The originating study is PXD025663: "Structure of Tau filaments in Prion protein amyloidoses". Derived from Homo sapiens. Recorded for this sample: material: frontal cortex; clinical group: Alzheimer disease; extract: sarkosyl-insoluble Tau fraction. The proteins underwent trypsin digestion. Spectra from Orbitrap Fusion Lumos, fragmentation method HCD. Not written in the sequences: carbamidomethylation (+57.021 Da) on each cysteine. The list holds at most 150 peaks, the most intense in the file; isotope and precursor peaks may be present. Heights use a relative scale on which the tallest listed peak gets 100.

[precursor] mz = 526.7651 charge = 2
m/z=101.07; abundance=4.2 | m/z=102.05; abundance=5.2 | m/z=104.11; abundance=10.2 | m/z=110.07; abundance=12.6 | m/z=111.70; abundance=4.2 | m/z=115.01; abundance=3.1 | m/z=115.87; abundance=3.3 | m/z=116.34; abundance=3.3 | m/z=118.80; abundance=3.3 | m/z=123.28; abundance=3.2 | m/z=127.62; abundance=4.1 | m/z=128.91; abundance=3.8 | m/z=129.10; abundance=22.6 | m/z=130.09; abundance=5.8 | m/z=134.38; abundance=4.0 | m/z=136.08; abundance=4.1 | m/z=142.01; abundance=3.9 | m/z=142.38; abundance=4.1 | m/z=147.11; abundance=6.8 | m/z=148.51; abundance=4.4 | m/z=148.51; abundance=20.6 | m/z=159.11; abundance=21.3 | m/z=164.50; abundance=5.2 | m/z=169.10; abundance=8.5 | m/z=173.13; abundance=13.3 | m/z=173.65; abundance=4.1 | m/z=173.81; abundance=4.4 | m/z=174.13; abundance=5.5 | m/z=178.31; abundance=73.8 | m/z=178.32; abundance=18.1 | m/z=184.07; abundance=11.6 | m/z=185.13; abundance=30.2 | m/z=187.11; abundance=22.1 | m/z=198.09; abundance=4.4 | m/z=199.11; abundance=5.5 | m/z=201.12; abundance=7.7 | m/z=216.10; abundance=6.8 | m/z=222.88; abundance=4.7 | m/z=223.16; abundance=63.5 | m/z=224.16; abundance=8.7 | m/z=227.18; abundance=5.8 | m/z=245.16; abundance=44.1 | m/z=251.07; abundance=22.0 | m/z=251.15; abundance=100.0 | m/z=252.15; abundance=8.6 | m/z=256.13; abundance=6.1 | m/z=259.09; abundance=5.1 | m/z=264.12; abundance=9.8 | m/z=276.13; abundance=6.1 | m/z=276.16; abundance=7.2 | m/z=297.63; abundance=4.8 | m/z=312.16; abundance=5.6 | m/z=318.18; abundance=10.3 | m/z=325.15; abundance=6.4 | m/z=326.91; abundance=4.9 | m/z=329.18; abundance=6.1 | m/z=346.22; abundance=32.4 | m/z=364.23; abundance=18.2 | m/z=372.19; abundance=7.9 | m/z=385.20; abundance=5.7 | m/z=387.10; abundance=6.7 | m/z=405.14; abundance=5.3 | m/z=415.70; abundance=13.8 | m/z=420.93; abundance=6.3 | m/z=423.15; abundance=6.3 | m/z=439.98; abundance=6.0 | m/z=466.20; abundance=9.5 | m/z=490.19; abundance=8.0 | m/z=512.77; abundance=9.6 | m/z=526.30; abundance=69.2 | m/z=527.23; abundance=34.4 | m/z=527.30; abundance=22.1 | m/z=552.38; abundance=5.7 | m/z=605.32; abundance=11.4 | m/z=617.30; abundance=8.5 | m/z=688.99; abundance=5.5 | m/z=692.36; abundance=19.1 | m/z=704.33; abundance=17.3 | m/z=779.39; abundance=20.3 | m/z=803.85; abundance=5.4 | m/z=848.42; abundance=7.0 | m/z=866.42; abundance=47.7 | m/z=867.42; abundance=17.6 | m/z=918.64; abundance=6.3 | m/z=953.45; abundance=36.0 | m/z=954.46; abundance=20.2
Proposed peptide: VSSSSSSLGNK
Confidence in the match: 0.99
Modified residues: none | Formula: C41H73N13O19 | Mass error: +1.0 ppm | Intensity explained: 24% | Bonds covered: 7 of 10 | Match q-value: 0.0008 | Protein match: Zinc finger C2HC domain-containing protein 1A (ZC2HC1A, Q96GY0) | Residues: 208-218 | Protein's organism: Homo sapiens | Precursor neutral mass: 1051.516 Da
Ions assigned:
147.11 → y1
318.18 → y3
605.32 → y6
692.36 → y7
779.39 → y8
866.42 → y9
953.45 → y10
187.11 → b2
129.10 → y1-18
130.09 → y1-17
848.42 → y9-18
169.10 → b2-18
256.13 → b3-18
159.11 → a2
372.19 → int(SLGN)
867.42 → y9 iso1
954.46 → y10 iso1